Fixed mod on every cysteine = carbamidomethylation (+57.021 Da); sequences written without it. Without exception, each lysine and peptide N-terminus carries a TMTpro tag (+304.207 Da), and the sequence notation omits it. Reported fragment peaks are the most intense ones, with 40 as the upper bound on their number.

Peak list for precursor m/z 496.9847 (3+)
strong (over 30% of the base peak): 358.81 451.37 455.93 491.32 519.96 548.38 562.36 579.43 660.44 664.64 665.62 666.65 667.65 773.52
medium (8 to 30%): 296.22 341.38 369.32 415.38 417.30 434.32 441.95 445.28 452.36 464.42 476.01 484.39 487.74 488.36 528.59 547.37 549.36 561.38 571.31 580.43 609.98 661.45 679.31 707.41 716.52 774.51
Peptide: ELIIHQK
Posterior probability: 80%
Other possibilities: ELLLHQK (15%)
I/L variants: identical fragment masses.
Precursor neutral mass: 1487.932 Da
Annotation (first sequence):
- y3 2+, 358.81
- y4 2+, 415.38
- b1, 434.32
- y1, 451.37
- y1 13C, 452.36
- b5 2+, 455.93
- prec-H2O 3+, 491.32
- b6 2+, 519.96
- y6 2+, 528.59
- b2, 547.37
- y2-H2O, 561.38
- y2, 579.43
- y2 13C, 580.43
- b3, 660.44
- b3 13C, 661.45
- y3, 716.52
- b4, 773.52
- b4 13C, 774.51

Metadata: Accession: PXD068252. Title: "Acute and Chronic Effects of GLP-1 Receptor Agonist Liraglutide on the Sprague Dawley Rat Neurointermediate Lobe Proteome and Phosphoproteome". The material is from Rattus norvegicus. Sample details: material: neurointermediate lobe of pituitary; strain: Sprague Dawley; fraction: 12. For digestion, trypsin was used. Peptides were fragmented with CID and the spectra were recorded on Orbitrap Fusion Lumos. The fragment scans are low resolution (about ±0.5 m/z).